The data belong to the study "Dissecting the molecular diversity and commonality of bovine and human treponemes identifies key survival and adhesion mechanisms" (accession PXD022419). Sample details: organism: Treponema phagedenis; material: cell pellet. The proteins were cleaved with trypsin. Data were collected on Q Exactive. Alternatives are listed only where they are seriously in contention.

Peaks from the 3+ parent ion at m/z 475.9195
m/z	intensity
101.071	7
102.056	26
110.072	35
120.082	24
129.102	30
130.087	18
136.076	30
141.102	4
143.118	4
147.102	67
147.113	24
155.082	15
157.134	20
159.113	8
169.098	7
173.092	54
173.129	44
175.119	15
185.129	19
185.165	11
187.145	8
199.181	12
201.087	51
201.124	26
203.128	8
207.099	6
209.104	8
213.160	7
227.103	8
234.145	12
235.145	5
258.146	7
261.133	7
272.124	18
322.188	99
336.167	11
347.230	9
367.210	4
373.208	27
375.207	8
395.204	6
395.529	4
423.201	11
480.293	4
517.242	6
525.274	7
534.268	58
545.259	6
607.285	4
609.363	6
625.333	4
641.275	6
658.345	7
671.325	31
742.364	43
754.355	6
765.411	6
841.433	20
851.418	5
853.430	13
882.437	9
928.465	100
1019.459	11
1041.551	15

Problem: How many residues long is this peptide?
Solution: It has 13 residues.

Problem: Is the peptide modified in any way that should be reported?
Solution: No.

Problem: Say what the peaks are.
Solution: 102.056 = Imm-E | 110.072 = Imm-H | 120.082 = Imm-F | 157.134 = internal AL-CO | 173.092 = a2 | 173.129 = internal IS-CO | 175.119 = y1 | 185.129 = internal AL | 201.087 = b2 | 201.124 = internal IS | 209.104 = internal AH | 258.146 = internal SVA | 272.124 = b3 | 322.188 = y2 | 336.167 = y5²⁺ | 395.204 = internal SVAH | 517.242 = y4-NH3 | 534.268 = y4 | 671.325 = y5 | 742.364 = y6 | 841.433 = y7 | 928.465 = y8 | 1041.551 = y9

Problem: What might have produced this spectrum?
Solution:
* AEALISVAHPDFR, 90%